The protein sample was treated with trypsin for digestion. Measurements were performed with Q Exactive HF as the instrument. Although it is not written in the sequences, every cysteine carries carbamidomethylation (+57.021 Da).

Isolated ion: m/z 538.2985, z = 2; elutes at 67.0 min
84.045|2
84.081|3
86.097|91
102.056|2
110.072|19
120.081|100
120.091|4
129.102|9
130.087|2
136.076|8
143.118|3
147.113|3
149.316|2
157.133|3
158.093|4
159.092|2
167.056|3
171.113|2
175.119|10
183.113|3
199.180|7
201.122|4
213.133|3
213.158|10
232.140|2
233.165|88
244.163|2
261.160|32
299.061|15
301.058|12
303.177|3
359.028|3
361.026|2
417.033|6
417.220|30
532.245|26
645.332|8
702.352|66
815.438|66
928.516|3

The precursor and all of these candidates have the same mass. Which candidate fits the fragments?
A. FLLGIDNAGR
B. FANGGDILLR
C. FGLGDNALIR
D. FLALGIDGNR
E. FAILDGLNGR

Answer: A

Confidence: 99%
Peak labels: {"Imm-F": 120.081, "Imm-L/I": 86.097, "a(2)+": 233.165, "y(8)+": 815.438, "y(7)+": 702.352, "b(2)+": 261.160, "y(4)+": 417.220, "y(5)+": 532.245, "y(1)+": 175.119, "y(6)+": 645.332, "y(1)-NH3+": 158.093, "y(3)+": 303.177, "y(9)+": 928.516, "int. LG-CO": 143.118, "y(2)+": 232.140, "int. LG": 171.113}